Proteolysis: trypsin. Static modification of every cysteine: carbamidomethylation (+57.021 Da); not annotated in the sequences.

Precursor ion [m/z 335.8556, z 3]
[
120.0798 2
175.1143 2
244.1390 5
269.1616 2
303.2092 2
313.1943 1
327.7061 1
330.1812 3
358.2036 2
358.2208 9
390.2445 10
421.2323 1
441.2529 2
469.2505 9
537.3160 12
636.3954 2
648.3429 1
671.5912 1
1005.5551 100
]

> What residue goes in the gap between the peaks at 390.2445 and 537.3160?
gap=147.0715; residue=phenylalanine (F); residue mass=147.0684

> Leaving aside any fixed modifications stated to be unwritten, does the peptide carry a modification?
None to report.

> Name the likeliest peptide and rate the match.
RSPQFSKR
Certainty: 99%
Next best: none

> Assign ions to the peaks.
303.2092: y2, 390.2445: y3, 537.3160: y4, 269.1616: y4++, 244.1390: b2, 469.2505: b4, 648.3429: y5-NH3, 313.1943: a3, 441.2529: a4, 330.1812: p-NH3+++, 1005.5551: p, 120.0798: immonium F

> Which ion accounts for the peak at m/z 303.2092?
The peak at m/z 303.2092 belongs to y2, i.e. the last 2 residues (KR), charge 1+.

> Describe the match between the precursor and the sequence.
The expected m/z is 335.8578, making the error -6.5 ppm.

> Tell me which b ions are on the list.
b2 and b4.

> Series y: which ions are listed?
y2, y3 and y4.